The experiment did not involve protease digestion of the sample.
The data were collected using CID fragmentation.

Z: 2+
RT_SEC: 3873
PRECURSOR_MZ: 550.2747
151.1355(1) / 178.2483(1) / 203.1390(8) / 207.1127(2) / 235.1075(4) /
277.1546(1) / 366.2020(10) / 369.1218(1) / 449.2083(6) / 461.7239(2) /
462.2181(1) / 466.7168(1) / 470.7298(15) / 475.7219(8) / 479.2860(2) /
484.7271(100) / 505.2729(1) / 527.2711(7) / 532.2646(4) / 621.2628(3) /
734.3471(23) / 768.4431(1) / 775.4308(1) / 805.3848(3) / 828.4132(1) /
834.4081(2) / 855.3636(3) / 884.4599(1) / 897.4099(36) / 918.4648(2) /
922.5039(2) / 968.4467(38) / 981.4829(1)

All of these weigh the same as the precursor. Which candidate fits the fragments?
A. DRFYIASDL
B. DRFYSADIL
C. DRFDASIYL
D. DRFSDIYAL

Answer: D
Matched b and y ion counts: 3 for A, 4 for B, 4 for C and 10 for D.

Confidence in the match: 99%
Fragment assignments: y2 203.1390; y3 366.2020; y4 479.2860; y7 828.4132; b5 621.2628; b6 734.3471; b7 897.4099; b7^2 449.2083; b8 968.4467; b8^2 484.7271; b8-18^2 475.7219; internal FS-28 207.1127; internal FS 235.1075; internal IY 277.1546